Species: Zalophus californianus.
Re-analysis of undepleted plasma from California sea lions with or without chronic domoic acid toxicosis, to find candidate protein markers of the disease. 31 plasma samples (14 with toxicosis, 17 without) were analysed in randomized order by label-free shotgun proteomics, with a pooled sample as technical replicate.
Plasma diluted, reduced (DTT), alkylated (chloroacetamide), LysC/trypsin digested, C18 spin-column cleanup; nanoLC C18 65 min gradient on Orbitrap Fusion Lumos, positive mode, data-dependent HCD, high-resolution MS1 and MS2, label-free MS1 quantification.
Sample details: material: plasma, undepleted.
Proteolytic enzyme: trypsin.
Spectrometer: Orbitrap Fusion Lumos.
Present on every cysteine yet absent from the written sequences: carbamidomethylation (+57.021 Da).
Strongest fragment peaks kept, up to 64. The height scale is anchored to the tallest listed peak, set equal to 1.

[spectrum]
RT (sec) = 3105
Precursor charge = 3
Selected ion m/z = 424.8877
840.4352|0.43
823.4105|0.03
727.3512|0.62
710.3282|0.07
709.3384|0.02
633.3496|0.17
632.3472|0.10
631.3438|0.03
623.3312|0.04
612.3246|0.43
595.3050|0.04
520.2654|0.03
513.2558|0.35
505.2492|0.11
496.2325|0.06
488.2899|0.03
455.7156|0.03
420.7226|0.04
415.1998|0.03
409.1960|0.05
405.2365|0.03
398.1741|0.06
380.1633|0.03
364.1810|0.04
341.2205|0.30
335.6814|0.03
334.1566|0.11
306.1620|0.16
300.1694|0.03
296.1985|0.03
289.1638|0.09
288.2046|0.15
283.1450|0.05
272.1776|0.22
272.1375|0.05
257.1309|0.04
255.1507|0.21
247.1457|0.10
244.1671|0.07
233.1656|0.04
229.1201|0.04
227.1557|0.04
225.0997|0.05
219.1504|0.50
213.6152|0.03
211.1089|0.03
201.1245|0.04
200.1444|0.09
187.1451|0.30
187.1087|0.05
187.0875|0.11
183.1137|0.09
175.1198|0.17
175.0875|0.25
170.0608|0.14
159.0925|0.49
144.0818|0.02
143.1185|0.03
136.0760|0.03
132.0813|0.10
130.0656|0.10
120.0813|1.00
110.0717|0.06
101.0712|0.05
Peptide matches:
1. VFWLDVSHNR (confidence 99%)
PTMs: none
Calculated monoisotopic mass: 1271.6411 Da
Error: +0.1 ppm
Bond coverage: 8 of 9
Protein match: Insulin-like growth factor-binding protein complex acid labile subunit (IGFALS, A0A6J2ELT7)
Protein positions: 534-543
Organism: Zalophus californianus
Annotated peaks: 110.0717 (imm(H)), 120.0813 (imm(F)), 159.0925 (imm(W)), 175.1198 (y1+), 187.1087 (int(VS)), 201.1245 (int(LD-CO)), 213.6152 (y3++), 219.1504 (a2+), 225.0997 (int(SH)), 229.1201 (int(LD)), 247.1457 (b2+), 257.1309 (y4++), 272.1375 (y2-NH3+), 289.1638 (y2+), 306.1620 (int(FW-CO)), 334.1566 (int(FW)), 364.1810 (y6++), 409.1960 (y3-NH3+), 415.1998 (int(WLD)), 420.7226 (y7++), 496.2325 (y4-NH3+), 505.2492 (y8-NH3++), 513.2558 (y4+), 612.3246 (y5+), 709.3384 (y6-H2O+), 710.3282 (y6-NH3+), 727.3512 (y6+), 823.4105 (y7-NH3+), 840.4352 (y7+)